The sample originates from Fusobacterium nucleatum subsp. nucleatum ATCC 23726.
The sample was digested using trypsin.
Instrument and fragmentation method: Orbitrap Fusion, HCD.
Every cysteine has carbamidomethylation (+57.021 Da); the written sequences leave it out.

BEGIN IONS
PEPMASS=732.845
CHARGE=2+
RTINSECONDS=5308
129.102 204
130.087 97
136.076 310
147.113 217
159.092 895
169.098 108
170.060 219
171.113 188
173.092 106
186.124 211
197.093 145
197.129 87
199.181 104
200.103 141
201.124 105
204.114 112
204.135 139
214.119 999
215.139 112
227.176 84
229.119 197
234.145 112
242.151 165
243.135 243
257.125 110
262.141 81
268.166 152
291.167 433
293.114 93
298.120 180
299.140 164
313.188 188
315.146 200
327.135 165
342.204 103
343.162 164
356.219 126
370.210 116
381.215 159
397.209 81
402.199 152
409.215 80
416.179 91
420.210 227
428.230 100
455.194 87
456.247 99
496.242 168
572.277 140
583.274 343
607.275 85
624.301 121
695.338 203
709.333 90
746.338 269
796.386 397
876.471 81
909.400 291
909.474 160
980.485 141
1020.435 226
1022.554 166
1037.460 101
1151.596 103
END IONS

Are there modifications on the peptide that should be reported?
None to report.

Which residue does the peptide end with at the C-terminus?
That is lysine (K).

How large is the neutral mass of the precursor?
1463.675 Da, found by subtracting 1.00728 from the m/z and multiplying the difference by 2.

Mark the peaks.
147.113 is y_1 +K; 204.135 is y_2 +G; 291.167 is y_3 +S; 420.210 is y_4 +E; 583.274 is y_5 +Y; 746.338 is y_6 +Y; 909.400 is y_7 +Y; 1037.460 is y_8 +Q; 242.151 is b_3 +AGI; 428.230 is b_4 +W; 129.102 is y_1-H2O; 130.087 is y_1-NH3; 186.124 is y_2-H2O; 402.199 is y_4-H2O; 1020.435 is y_8-NH3; 455.194 is int QYY; 136.076 is Imm-Y; 159.092 is Imm-W

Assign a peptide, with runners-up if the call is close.
#1 AGIWQYYYESGK, probability 99%
Probable co-eluting peptide: VNVELITAQDFSK [z=2] - 214.119 is b_2; 234.145 is y_2; 313.188 is b_3; 381.215 is y_3; 496.242 is y_4; 624.301 is y_5; 695.338 is y_6; 796.386 is y_7; 909.474 is y_8; 1022.554 is y_9; 1151.596 is y_10